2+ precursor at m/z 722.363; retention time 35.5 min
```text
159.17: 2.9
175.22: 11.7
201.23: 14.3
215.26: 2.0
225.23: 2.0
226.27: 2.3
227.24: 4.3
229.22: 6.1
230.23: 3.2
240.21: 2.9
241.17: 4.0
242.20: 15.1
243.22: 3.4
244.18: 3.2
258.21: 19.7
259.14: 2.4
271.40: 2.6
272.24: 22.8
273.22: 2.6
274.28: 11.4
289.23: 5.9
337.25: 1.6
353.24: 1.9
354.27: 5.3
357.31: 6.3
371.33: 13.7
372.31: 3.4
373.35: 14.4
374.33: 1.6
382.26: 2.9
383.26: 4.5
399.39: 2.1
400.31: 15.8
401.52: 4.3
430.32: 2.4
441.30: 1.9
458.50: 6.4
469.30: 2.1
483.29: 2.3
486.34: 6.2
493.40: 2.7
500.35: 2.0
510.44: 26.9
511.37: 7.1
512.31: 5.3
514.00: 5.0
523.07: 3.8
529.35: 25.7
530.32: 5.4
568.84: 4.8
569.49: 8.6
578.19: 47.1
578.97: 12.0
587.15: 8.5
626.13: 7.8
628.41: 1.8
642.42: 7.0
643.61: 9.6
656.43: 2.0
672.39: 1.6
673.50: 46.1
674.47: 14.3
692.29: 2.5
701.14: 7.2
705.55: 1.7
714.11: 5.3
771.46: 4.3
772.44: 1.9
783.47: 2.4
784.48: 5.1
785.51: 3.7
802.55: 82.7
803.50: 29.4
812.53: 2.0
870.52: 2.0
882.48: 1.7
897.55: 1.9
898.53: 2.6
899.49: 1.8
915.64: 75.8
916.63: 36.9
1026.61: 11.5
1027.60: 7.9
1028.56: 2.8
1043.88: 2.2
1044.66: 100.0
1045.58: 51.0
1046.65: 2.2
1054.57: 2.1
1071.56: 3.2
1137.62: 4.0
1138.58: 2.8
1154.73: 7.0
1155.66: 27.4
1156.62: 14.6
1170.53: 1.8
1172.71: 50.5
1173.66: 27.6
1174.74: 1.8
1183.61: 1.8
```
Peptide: (+43.01)-DIQEIEYHVVR, moderate
Fragment ions:
  159.17 b1
  175.22 y1
  272.24 b2
  274.28 y2
  373.35 y3
  374.33 y3 M+1
  382.26 b3-H2O
  383.26 b3-NH3
  400.31 b3
  493.40 y4-NH3
  510.44 y4
  529.35 b4
  530.32 b4 M+1
  587.15 y9 2+
  642.42 b5
  643.61 y10 2+
  656.43 y5-NH3
  673.50 y5
  674.47 y5 M+1
  771.46 b6
  772.44 b6 M+1
  784.48 y6-H2O
  802.55 y6
  803.50 y6 M+1
  915.64 y7
  916.63 y7 M+1
  1026.61 y8-H2O
  1044.66 y8
  1045.58 y8 M+1
  1054.57 b8-NH3
  1071.56 b8
  1154.73 y9-H2O
  1155.66 y9-NH3
  1156.62 y9-NH3 M+1
  1172.71 y9
  1173.66 y9 M+1

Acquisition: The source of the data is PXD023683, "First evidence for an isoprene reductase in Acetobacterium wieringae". Sample conditions: organism: enrichment culture (Acetobacterium wieringae and Comamonas sp.); material: cells; medium: H2/bicarbonate minimal medium; treatment: no isoprene; time: 10 days. The sample was digested using trypsin. The spectra come from Orbitrap Fusion Lumos, and fragmentation was by HCD. Fragment tolerance: 0.5 m/z.